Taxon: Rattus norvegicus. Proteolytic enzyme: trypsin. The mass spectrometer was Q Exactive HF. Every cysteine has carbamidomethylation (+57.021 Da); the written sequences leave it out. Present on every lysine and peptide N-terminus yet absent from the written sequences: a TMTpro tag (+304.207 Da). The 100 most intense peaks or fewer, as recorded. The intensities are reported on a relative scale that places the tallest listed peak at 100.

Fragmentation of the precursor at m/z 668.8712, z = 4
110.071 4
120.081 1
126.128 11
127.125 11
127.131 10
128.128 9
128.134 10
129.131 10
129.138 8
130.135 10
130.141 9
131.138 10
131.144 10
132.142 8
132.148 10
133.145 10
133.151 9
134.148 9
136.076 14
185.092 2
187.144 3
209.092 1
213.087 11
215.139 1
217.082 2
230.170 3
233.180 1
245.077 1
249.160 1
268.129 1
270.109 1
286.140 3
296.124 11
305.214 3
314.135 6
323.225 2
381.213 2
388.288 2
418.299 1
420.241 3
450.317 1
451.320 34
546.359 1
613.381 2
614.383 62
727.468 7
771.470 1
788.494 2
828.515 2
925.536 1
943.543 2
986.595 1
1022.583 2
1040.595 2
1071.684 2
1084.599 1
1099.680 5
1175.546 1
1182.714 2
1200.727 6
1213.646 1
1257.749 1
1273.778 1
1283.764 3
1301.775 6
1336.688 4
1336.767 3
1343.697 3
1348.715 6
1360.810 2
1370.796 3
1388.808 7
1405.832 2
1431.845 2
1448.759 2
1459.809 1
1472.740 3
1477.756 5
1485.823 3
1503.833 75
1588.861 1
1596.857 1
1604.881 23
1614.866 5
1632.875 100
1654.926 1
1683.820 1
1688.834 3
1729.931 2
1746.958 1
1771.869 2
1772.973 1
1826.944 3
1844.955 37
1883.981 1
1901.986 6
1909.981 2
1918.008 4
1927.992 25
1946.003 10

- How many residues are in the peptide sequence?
  Its length is 18 residues.

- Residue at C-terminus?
  Lysine, K.

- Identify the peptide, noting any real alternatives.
  DLVRPTITTSDEPDTLYK
Probability correct: 99%
Next best: nothing close

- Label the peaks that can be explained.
  451.320 -> y1; 614.383 -> y2; 727.468 -> y3; 828.515 -> y4; 943.543 -> y5; 1040.595 -> y6; 1472.740 -> y10; 420.241 -> b1; 788.494 -> b4; 986.595 -> b6; 1099.680 -> b7; 1200.727 -> b8; 1301.775 -> b9; 1388.808 -> b10; 1503.833 -> b11; 1632.875 -> b12; 1729.931 -> b13; 1844.955 -> b14; 1946.003 -> b15; 925.536 -> y5-18; 1022.583 -> y6-18; 771.470 -> b4-17; 1182.714 -> b8-18; 1283.764 -> b9-18; 1370.796 -> b10-18; 1485.823 -> b11-18; 1614.866 -> b12-18; 1826.944 -> b14-18; 1927.992 -> b15-18; 1071.684 -> a7; 1273.778 -> a9; 1360.810 -> a10; 1604.881 -> a12; 1918.008 -> a15; 185.092 -> internal PD-28; 187.144 -> internal TI-28; 213.087 -> internal PD; 215.139 -> internal TI; 217.082 -> internal DT; 245.077 -> internal DE; 296.124 -> internal PDT-18; 314.135 -> internal PDT; 136.076 -> immonium Y; 305.214 -> intact tag; 126.128 -> reporter ion; 127.125 -> reporter ion; 127.131 -> reporter ion; 128.128 -> reporter ion; 128.134 -> reporter ion; 129.131 -> reporter ion; 129.138 -> reporter ion; 130.135 -> reporter ion; 130.141 -> reporter ion; 131.138 -> reporter ion; 131.144 -> reporter ion; 132.142 -> reporter ion; 132.148 -> reporter ion; 133.145 -> reporter ion; 133.151 -> reporter ion; 134.148 -> reporter ion

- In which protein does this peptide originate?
  Small ribosomal subunit protein uS10m (rCG_43664, A6JIK8), residues 16 to 33 (other genes whose proteins hold it: 1).

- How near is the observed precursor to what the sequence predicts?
  The computed m/z is 668.8714; the error is therefore -0.3 ppm.

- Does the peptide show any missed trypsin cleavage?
  There are none.